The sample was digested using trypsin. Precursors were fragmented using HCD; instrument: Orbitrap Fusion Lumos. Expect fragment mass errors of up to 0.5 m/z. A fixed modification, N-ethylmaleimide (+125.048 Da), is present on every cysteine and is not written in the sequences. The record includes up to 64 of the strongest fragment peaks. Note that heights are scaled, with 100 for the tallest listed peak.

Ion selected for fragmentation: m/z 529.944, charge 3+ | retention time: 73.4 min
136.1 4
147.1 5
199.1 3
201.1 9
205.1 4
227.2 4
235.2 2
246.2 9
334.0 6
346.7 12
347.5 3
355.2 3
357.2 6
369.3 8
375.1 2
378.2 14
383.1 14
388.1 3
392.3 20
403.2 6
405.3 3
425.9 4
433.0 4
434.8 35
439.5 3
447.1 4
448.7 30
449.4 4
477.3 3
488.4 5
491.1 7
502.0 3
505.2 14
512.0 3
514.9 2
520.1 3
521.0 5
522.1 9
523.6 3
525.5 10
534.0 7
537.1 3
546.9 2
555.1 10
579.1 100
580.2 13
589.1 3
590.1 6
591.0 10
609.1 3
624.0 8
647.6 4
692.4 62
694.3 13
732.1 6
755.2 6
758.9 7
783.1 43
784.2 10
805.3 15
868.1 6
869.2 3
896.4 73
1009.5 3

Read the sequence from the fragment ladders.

Charge 3+ and m/z 529.944 put the neutral mass of the precursor at 1586.810 Da.

The y ions, taken from the C-terminus, build up from water plus a proton (19.018):
y1 147.1: +128.1 = K/Q
y2 246.2: +99.1 = V
y3 375.1: +128.9 = E
y4 522.1: +147.0 = F
y5 579.1: +57.0 = G
y6 692.4: +113.3 = L/I
y7 805.3: +112.9 = L/I
What remains between the final y ion and the whole peptide (MH+)? 782.5 = unidentified residues

The b series is read from the N-terminus and starts from a proton (1.007):
b2 201.1: +200.1 = maybe A + E, or L/I + S, or T + V; order not shown
b(n) 555.1: +354.0 = unidentified residues
b(n) 783.1: +228.0 = C(+125.05)
b(n) 896.4: +113.3 = L/I
b(n) 1009.5: +113.1 = L/I

Result: <gap 200.1><gap 354.0>CLLGFEV(K/Q), incomplete where a mass is shown. Any L could be I.

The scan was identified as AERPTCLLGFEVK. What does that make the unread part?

Gap 200.1 -> AE (200.080)
Gap 354.0 -> RPT (354.202)
Total: 1586.813 Da calculated, 1586.810 Da from the precursor.

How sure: 99%
Peaks accounted for:
- y1 +K, 147.1
- y2 +V, 246.2
- y3 +E, 375.1
- y4 +F, 522.1
- y5 +G, 579.1
- y6 +L, 692.4
- y6++, 346.7
- y7 +L, 805.3
- y7++, 403.2
- y11++, 694.3
- y12++ +E, 758.9
- b2 +AE, 201.1
- b5 +RPT, 555.1
- b6 +C, 783.1
- b6++, 392.3
- b7 +L, 896.4
- b7++, 448.7
- b8 +L, 1009.5
- b8++, 505.2
- b6-H2O++, 383.1
- y5 isotope, 580.2
- b6 isotope, 784.2